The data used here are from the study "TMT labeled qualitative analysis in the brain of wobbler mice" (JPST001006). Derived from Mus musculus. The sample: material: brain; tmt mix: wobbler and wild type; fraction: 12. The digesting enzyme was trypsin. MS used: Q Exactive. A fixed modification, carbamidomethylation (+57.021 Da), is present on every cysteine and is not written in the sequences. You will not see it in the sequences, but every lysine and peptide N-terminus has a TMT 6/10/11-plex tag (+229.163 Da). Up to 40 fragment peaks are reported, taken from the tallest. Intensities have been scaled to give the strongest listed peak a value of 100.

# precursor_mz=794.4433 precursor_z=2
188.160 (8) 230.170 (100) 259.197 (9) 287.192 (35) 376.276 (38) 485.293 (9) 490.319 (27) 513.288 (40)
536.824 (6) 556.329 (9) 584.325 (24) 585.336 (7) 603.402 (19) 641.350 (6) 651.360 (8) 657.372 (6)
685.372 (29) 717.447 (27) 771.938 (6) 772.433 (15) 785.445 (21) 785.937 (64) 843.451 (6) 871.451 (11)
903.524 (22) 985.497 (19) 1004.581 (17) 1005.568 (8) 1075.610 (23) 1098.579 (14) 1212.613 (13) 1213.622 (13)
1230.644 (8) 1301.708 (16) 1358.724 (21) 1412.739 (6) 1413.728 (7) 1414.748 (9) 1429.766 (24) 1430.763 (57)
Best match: GPEATWNLNK (confidence 0.99)
PTMs: only the fixed ones
Formula: C66[13C]8H116N16[15N]2O20
Matched intensity: 76%
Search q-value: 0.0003
Taxon: Mus musculus
Precursor neutral mass: 1586.872 Da
Assigned peaks:
188.160 (8)[?] 230.170 (100)[tag ion] 259.197 (9)[a1] 287.192 (35)[b1] 376.276 (38)[y1] 485.293 (9)[a3] 490.319 (27)[y2] 513.288 (40)[b3]
536.824 (6)[?] 556.329 (9)[a4] 584.325 (24)[b4] 585.336 (7)[?] 603.402 (19)[y3] 641.350 (6)[?] 651.360 (8)[y9^2] 657.372 (6)[?]
685.372 (29)[b5] 717.447 (27)[y4] 771.938 (6)[?] 772.433 (15)[?] 785.445 (21)[precursor-H2O^2] 785.937 (64)[precursor-NH3^2] 843.451 (6)[a6] 871.451 (11)[b6]
903.524 (22)[y5] 985.497 (19)[b7] 1004.581 (17)[y6] 1005.568 (8)[?] 1075.610 (23)[y7] 1098.579 (14)[b8] 1212.613 (13)[b9] 1213.622 (13)[b9 13C]
1230.644 (8)[?] 1301.708 (16)[y9] 1358.724 (21)[?] 1412.739 (6)[?] 1413.728 (7)[?] 1414.748 (9)[?] 1429.766 (24)[?] 1430.763 (57)[?]